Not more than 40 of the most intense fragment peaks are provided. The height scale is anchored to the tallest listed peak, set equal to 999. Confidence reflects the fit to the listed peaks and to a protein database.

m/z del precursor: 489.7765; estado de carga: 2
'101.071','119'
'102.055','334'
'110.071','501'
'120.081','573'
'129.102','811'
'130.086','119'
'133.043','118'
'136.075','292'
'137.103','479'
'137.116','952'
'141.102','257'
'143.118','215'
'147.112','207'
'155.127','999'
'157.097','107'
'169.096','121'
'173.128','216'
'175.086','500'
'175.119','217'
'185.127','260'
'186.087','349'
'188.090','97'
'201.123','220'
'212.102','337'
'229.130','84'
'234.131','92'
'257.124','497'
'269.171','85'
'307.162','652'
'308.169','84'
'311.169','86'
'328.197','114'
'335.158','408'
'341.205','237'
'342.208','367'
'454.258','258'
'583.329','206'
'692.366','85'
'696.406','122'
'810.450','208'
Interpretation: APNLTNVNK(+8)
Confidence: 0.99
PTMs: a heavy SILAC label on K9 | Formula: C35[13C]6H71N11[15N]2O14 | Mass error: -0.1 ppm | Share of listed intensity explained: 27% | Protein match: DNA ligase 4 (LIG4, P49917) | Location: 646-654 | Species: Homo sapiens | Observed mass: 977.538 Da | Order not fixed by the main ion series: T5-V7
Peak labels: y1 = 155.127; y2 = 269.171; y5 = 583.329; y6 = 696.406; y7 = 810.450; y8++ = 454.258; b2 = 169.096; y1-H2O = 137.116; b7-H2O = 692.366; a2 = 141.102

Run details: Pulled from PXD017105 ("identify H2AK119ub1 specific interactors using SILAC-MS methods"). The sample originates from Homo sapiens. Experimental condition: strain: HEK293T; material: nuclear extract pull-down; extract: mononucleosome pull-down, in-gel digest; bait: H2AK119ub1 mononucleosome and unmodified H2A mononucleosome mixed. Enzyme used for proteolysis: trypsin. Note that the data were acquired on Q Exactive with HCD fragmentation.